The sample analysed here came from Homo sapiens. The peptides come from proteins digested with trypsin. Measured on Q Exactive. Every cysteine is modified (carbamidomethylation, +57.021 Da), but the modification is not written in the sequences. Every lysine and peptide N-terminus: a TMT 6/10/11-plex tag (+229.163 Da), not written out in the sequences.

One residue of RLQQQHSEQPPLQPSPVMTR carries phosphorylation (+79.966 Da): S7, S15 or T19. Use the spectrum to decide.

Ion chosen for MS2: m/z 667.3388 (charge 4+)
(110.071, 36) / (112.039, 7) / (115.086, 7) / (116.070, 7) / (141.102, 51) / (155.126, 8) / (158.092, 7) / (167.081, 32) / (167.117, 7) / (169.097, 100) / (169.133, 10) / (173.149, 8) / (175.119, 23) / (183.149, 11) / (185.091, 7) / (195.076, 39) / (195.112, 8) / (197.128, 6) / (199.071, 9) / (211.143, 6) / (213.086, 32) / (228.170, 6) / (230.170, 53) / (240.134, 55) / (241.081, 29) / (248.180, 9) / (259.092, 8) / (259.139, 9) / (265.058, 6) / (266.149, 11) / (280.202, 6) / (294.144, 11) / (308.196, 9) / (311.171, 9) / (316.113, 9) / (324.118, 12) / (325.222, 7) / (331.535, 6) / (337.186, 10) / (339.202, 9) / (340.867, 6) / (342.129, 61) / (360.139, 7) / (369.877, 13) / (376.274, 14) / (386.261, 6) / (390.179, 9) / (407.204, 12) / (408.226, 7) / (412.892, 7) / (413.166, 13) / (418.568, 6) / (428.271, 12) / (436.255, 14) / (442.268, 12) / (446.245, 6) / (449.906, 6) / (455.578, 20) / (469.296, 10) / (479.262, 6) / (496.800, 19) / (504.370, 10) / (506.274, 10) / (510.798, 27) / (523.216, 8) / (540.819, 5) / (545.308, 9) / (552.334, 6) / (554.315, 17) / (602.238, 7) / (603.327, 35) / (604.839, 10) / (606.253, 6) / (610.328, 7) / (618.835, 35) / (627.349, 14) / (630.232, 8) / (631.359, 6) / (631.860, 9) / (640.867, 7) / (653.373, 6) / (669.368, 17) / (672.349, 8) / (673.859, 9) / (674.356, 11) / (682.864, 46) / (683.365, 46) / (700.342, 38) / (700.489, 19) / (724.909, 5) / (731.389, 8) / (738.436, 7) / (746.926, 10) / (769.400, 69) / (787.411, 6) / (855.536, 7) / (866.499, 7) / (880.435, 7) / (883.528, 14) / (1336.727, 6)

The modification is assigned to S15: RLQQQHSEQPPLQPS[Phospho]PVMTR. Ion(s) y3 at 407.204, y4 at 506.274 and y5 at 603.327: match for S15, no match for T19. Agreement with b9^3 at 455.578, b8^2 at 618.835 and b9^2 at 682.864 is found for S15 but not for S7.

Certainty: 0.99
Peaks accounted for: 110.071: immonium H, 158.092: y1-NH3, 175.119: y1, 230.170: cleaved tag, 259.139: y2-NH3, 308.196: internal-PPL, 339.202: internal-PLQ, 340.867: b6^3, 369.877: b7^3, 390.179: y3-NH3, 407.204: y3, 412.892: b8^3, 436.255: internal-QPPL, 442.268: b5^2, 455.578: b9^3, 506.274: y4, 510.798: b6^2, 545.308: b7-H2O^2, 554.315: b7^2, 603.327: y5, 618.835: b8^2, 672.349: y6-H3PO4, 673.859: b9-H2O^2, 674.356: b9-NH3^2, 682.864: b9^2, 683.365: b9^2 iso1, 731.389: b10^2, 769.400: y7-H3PO4, 855.536: a5, 866.499: b5-NH3, 883.528: b5